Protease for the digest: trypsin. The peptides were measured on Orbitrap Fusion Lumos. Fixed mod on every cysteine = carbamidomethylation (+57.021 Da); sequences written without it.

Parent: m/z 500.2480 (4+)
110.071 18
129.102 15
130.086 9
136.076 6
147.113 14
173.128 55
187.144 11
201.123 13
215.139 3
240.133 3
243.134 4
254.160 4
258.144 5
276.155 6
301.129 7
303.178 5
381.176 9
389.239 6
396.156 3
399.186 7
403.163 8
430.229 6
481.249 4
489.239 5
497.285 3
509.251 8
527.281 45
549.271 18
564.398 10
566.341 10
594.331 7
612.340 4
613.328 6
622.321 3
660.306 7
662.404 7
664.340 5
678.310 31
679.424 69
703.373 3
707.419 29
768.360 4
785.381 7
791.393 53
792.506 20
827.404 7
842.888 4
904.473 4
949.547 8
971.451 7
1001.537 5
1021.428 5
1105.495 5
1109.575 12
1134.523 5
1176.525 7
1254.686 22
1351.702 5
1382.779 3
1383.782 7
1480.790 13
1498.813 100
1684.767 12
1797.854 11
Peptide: SLLSGNHIAYDYHPPADK (confidence 0.99)
Formula: C90H132N24O28; Calculated monoisotopic mass: 1996.9643 Da; Error: -0.7 ppm; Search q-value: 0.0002; Neutral mass: 1996.963 Da; Residues whose order the peaks leave open: S1-L2, S4-I8, Y10-D11, P15-D17
Interpreted peaks: 147.113 is y1+ | 430.229 is y4+ | 527.281 is y5+ | 664.340 is y6+ | 827.404 is y7+ | 1105.495 is y9+ | 1176.525 is y10+ | 1684.767 is y15+ | 842.888 is y15++ | 1797.854 is y16+ | 201.123 is b2+ | 129.102 is y1-H2O+ | 130.086 is y1-NH3+ | 173.128 is a2+ | 240.133 is internal-LSG-H2O | 258.144 is internal-LSG | 381.176 is internal-PPAD | 110.071 is imm(H) | 136.076 is imm(Y)